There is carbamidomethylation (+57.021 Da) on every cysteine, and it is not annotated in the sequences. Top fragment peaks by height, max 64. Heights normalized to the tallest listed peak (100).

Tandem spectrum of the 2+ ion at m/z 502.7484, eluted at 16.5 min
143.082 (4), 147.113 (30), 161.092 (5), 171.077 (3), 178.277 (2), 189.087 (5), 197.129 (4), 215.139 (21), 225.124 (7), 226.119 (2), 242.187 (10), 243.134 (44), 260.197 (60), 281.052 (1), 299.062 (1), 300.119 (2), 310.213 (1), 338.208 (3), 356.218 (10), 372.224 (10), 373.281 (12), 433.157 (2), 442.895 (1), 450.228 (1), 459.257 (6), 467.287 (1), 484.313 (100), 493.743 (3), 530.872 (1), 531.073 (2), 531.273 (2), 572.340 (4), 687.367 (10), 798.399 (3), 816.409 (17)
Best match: STEDLSPQK 99%
Elemental formula: C41H69N11O18; Mass error: +0.0 ppm; Matched intensity: 26%; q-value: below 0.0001; Protein: Erbin (ERBIN, Q96RT1); Species: Homo sapiens
Interpreted peaks:
143.082 4 ?
147.113 30 y1
161.092 5 a2
171.077 3 b2-H2O
178.277 2 ?
189.087 5 b2
197.129 4 ?
215.139 21 ?
225.124 7 ?
226.119 2 ?
242.187 10 ?
243.134 44 ?
260.197 60 ?
281.052 1 ?
299.062 1 ?
300.119 2 b3-H2O
310.213 1 ?
338.208 3 ?
356.218 10 ?
372.224 10 y3
373.281 12 ?
433.157 2 b4
442.895 1 ?
450.228 1 y8-H2O++
459.257 6 y4
467.287 1 ?
484.313 100 ?
493.743 3 precursor-H2O++
530.872 1 ?
531.073 2 ?
531.273 2 ?
572.340 4 y5
687.367 10 y6
798.399 3 y7-H2O
816.409 17 y7

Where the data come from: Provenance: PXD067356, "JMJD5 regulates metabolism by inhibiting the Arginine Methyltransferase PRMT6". Species listed for the study: Homo sapiens and Mus musculus. Conditions of this sample: genotype: JMJD5 wild type. Protease used: trypsin. MS instrument: Orbitrap Fusion Lumos | fragmentation: HCD.